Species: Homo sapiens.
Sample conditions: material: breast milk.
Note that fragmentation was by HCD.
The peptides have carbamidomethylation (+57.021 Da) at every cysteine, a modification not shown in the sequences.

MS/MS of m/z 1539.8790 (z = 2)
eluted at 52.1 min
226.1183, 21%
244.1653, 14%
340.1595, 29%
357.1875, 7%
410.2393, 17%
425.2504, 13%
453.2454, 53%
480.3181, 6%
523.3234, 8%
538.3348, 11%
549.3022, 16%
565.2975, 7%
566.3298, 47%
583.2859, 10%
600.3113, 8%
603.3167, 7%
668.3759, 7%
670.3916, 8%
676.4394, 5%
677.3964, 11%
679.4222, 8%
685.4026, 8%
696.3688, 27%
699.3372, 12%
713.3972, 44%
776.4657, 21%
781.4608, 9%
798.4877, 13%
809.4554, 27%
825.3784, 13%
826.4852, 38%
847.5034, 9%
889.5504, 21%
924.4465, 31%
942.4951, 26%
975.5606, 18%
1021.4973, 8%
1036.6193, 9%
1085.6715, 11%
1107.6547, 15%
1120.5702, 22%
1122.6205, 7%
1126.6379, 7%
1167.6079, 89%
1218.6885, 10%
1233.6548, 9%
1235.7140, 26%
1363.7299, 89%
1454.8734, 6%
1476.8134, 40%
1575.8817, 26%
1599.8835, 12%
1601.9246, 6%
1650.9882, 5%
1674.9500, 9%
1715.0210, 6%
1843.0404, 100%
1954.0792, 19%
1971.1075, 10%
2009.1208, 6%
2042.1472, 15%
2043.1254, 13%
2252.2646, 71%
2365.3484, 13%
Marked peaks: 244.1653 [y2 +PK]; 603.3167 [y5 +MEV]; 942.4951 [y8 +PEI]; 1167.6079 [y10 +PQ]; 1363.7299 [y12 +PV]; 1476.8134 [y13 +L]; 1575.8817 [y14 +V]; 1674.9500 [y15 +V]; 1843.0404 [y17 +PA]; 1971.1075 [y18 +Q]; 2042.1472 [y19 +A]; 2252.2646 [y21 +PL]; 1126.6379 [y21(2+)]; 2365.3484 [y22 +L]; 600.3113 [b5]; 713.3972 [b6 +I]; 826.4852 [b7 +L]; 1036.6193 [b9 +PL]; 1107.6547 [b10 +A]; 1235.7140 [b11 +Q]; 1715.0210 [b16]; 1954.0792 [y18-NH3]; 583.2859 [b5-NH3]; 696.3688 [b6-NH3]; 809.4554 [b7-NH3]; 1218.6885 [b11-NH3]; 685.4026 [a6]; 798.4877 [a7]; 226.1183 [int PQ]; 340.1595 [int PQN]; 410.2393 [int PLAQ]; 453.2454 [int LPQN]; 480.3181 [int PAVVL]; 565.2975 [int PQPEI]; 566.3298 [int PQNIL]; 699.3372 [int PEIMEV]
Possible identities:
- FLPQNILPLAQPAVVLPVPQPEIMEVPK with an M+1 precursor: probable, 90%
PTMs: none | Monoisotopic mass: 3076.7399 Da | Explained intensity: 75% | Bond coverage: 14 of 27 | Source protein: Beta-casein (CSN2, P05814) | Protein's organism: Homo sapiens | Measured neutral mass: 3077.743 Da (M+1 peak)